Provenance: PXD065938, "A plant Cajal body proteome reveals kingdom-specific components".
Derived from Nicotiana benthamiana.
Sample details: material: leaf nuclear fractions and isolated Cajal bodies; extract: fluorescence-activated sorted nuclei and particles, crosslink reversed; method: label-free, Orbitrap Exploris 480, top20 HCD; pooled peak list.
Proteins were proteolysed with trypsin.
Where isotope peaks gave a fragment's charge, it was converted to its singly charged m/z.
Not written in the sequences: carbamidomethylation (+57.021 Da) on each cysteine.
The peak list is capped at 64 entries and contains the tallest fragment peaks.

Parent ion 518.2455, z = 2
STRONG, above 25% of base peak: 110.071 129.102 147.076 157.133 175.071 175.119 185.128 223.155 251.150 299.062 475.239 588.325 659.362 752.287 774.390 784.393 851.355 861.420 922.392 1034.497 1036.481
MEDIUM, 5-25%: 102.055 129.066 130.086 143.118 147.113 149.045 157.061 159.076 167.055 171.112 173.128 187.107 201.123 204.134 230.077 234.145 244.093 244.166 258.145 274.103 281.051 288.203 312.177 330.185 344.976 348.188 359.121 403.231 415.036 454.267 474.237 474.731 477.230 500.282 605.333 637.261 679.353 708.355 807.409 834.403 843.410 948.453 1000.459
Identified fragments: 175.119 [y1] | 312.177 [y2] | 475.239 [y3] | 588.325 [y4] | 659.362 [y5] | 330.185 [y5^2] | 774.390 [y6] | 861.420 [y7] | 948.453 [y8] | 474.731 [y8^2] | 175.071 [b2] | 843.410 [y7-H2O] | 157.061 [b2-H2O] | 244.093 [b3-H2O] | 359.121 [b4-H2O] | 147.076 [a2] | 274.103 [int. SDA] | 110.071 [imm H]
Putative IDs: {"SSSDALYHR": "99%"}
Modified residues: none
Formula: C43H66N14O16
Error: -1.6 ppm
Matched intensity: 33%
Bond coverage: 8 of 8
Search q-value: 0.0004
Observed mass: 1034.476 Da
Order not shown by the fragments: none